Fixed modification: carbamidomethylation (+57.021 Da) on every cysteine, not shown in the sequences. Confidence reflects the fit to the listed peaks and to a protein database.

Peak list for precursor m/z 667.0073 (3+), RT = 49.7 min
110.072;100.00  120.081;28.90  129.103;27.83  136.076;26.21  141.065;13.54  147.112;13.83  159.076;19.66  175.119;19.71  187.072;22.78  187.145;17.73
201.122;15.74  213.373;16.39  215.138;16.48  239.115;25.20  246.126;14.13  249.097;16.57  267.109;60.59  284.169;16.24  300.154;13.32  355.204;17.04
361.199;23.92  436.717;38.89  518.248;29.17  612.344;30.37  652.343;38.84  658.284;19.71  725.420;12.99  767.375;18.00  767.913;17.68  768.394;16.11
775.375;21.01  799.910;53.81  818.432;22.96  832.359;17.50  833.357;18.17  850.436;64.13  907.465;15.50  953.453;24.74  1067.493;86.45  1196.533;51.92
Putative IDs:
#1 ADLTGM(ox)TGHGGLFLSAVAHK (90%)
Modified residues: oxidation on M6; Elemental formula: C87H139N25O27S; Theoretical neutral mass: 1997.9993 Da; Precursor mass error: +0.4 ppm; Explained intensity: 39%; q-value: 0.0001; Protein match: Leukocyte elastase inhibitor isoform X1 (serpinb1, A0AC58I2K6); Taxon: Danio rerio; Precursor neutral mass: 1998.000 Da; Stretches of unproven order: A1-D2, G5-F13, S15-V17
Annotation:
110.07,imm. H
120.08,imm. F
129.10,y1-H2O
147.11,y1
159.08,a2
187.07,b2
284.17,y2
300.15,b3
355.20,y3
612.34,y6
725.42,y7
799.91,y16 2+
818.43,y17-CH4SO 2+
850.44,y17 2+

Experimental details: Sampled organism(s): Danio rerio. Label-free proteomics of the zebrafish gastrointestinal tract to identify proteins underlying sexual dimorphism in digestion, absorption and drug metabolism. Conditions of this sample: material: gastrointestinal tract. The proteins had been digested by trypsin. The peptide ions were fragmented by HCD; the mass spectrometer was Q Exactive HF.